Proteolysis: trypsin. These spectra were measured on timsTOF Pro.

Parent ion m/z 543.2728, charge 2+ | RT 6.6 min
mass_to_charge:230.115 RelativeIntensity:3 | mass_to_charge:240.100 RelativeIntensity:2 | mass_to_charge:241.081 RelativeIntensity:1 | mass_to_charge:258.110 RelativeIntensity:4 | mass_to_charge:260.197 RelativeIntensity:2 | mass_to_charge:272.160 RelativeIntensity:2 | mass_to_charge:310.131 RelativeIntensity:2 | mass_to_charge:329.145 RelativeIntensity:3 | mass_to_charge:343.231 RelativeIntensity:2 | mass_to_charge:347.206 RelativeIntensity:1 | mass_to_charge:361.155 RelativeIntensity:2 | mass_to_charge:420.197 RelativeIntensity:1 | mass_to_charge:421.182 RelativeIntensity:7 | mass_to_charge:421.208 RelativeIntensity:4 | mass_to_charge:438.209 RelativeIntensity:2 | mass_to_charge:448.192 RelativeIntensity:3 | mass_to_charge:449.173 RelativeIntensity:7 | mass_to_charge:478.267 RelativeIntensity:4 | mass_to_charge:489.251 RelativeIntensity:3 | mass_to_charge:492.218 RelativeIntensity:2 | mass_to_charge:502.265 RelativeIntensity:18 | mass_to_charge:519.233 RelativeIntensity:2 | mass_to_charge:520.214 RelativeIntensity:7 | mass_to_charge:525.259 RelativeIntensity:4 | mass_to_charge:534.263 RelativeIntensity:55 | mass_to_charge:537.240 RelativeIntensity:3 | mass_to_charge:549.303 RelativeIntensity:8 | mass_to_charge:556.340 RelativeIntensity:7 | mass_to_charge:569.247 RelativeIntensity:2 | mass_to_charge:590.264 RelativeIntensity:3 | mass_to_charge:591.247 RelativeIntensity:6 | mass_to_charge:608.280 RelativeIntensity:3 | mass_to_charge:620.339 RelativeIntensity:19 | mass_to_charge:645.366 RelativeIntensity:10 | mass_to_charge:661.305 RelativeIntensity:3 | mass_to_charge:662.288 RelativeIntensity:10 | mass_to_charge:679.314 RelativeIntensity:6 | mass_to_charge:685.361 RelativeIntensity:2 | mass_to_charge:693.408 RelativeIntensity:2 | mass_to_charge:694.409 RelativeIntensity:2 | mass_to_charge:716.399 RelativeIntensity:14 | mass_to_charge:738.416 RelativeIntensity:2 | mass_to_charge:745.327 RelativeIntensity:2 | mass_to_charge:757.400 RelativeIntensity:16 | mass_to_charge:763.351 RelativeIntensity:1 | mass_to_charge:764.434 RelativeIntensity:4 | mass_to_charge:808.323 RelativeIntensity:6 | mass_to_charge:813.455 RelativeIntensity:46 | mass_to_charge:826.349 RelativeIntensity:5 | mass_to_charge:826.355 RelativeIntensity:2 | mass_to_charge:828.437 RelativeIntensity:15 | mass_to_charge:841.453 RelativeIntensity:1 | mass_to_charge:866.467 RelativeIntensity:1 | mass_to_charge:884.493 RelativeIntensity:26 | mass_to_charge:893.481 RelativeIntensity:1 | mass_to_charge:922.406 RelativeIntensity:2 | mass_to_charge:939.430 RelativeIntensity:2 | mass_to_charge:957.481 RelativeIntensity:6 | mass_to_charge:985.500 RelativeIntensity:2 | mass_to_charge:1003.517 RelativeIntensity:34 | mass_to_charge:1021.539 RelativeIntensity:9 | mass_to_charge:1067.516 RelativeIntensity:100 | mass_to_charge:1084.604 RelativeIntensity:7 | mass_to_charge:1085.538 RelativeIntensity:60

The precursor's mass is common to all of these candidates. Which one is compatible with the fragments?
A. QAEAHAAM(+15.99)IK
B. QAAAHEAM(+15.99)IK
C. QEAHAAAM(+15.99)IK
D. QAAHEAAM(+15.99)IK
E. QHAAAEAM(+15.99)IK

C: QEAHAAAM(+15.99)IK. The matched b and y ions number 11 for A, 7 for B, 14 for C, 9 for D and 7 for E.

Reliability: confident
Marked peaks:
a2 230.115
b2-H2O 240.100
b2-NH3 241.081
b2 258.110
y2 260.197
b3 329.145
y3-CH4SO 343.231
int. AAAM(+15.99) 361.155
b4-H2O 448.192
b4-NH3 449.173
y4 478.267
b5-H2O 519.233
b5-NH3 520.214
prec-H2O^2 534.263
b5 537.240
y5 549.303
y6-CH4SO 556.340
b6-H2O 590.264
b6-NH3 591.247
b6 608.280
y6 620.339
b7-H2O 661.305
b7-NH3 662.288
b7 679.314
y7 757.400
y8-CH4SO 764.434
b8 826.349
y8 828.437
y9-CH4SO 893.481
b9-NH3 922.406
b9 939.430
y9 957.481
prec 1085.538
Likely also present: TVAPASASRPK/2 at m/z 542.81, with b3 272.160, y6 645.366, y7 716.399, y8 813.455, b9 841.453, y9 884.493